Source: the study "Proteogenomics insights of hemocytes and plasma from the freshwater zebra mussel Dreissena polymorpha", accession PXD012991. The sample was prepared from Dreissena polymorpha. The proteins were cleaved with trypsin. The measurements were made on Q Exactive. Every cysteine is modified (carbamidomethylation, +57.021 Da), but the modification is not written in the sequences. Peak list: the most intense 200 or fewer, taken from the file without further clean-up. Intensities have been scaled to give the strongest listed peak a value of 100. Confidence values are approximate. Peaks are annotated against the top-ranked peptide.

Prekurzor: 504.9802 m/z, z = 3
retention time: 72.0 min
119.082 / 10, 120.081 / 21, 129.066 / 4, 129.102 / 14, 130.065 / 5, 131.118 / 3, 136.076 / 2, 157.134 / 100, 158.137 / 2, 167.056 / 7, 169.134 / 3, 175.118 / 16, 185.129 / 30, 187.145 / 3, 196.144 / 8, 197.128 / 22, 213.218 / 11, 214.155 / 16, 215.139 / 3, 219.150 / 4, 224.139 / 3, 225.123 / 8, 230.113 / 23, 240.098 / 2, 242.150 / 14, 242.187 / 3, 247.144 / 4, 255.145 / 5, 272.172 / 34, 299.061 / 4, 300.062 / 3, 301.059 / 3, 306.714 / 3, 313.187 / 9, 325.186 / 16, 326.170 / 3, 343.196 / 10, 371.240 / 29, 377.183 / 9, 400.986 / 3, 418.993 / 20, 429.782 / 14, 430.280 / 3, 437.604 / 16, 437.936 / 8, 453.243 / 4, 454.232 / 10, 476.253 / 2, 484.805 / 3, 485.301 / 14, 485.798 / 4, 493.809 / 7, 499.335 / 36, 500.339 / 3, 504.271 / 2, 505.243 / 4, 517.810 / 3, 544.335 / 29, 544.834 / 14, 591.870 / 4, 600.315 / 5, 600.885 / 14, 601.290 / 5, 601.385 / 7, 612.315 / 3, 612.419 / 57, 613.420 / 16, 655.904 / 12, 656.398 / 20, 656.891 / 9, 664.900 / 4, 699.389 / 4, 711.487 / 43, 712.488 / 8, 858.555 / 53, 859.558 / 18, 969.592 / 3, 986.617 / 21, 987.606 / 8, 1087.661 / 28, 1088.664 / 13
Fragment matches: immonium F (120.081); a(2) (157.134); a(2) isotope (158.137); internal VP-CO (169.134); y(1) (175.118); b(2) (185.129); internal LT-CO (187.145); internal VP (197.128); internal LQ-CO (214.155); internal LT (215.139); internal FV-CO (219.150); internal TQ (230.113); internal LQ (242.150); internal LK (242.187); internal FV (247.144); y(2)-NH3 (255.145); y(2) (272.172); y(5) 2+ (306.714); b(3) (313.187); internal QLT-H2O (325.186); internal QLT (343.196); y(3) (371.240); internal TQF (377.183); y(7) 2+ (429.782); y(7) 2+ isotope (430.280); internal TQFV (476.253); y(8)-NH3 2+ (485.301); y(8) 2+ (493.809); y(4) (499.335); y(4) isotope (500.339); y(9) 2+ (544.335); y(9) 2+ isotope (544.834); y(10)-H2O 2+ (591.870); y(5) (612.419); y(5) isotope (613.420); y(11)-H2O 2+ (655.904); y(11)-NH3 2+ (656.398); y(11) 2+ (664.900); y(6) (711.487); y(6) isotope (712.488); y(7) (858.555); y(7) isotope (859.558); y(8)-NH3 (969.592); y(8) (986.617); y(9) (1087.661); y(9) isotope (1088.664)
Proposed peptide: ALQLTQFVLKVPR - 99%
PTMs: none | Calculated monoisotopic mass: 1511.9188 Da | Precursor mass error: -0.0 ppm | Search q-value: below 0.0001